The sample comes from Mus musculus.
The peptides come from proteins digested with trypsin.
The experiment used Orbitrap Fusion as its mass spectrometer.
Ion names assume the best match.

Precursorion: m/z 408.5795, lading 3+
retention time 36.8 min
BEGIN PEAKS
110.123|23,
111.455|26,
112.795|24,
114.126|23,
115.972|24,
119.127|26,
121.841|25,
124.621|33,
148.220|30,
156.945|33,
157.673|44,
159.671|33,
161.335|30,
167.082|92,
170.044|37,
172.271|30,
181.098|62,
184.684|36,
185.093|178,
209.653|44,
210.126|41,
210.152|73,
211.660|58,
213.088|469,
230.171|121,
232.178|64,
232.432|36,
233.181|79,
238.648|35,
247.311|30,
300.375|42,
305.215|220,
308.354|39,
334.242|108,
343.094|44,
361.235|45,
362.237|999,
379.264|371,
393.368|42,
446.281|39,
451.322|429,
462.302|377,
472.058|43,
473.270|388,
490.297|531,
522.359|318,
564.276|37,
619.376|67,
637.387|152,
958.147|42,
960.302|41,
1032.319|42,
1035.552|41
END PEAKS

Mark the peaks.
{"y1": 451.32, "y2": 522.36, "y3": 637.39, "b1": 362.24, "b3": 490.30, "y3-H2O": 619.38, "a1": 334.24, "a3": 462.30, "int PD-CO": 185.09, "int PD": 213.09, "cleaved tag": 305.22}

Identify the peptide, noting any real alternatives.
[TMTpro]-GAGPDAK[TMTpro] (0.95)

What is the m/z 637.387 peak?
m/z 637.387 corresponds to y3, i.e. the last 3 residues (DAK), charge 1+.

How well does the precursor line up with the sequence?
We calculate m/z 408.5795, so the error is 0.0 ppm.

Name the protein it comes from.
Period circadian protein homolog 3 (Per3, O70361), residues 935 to 941 (other genes whose proteins hold it: 1).

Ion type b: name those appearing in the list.
b1 and b3.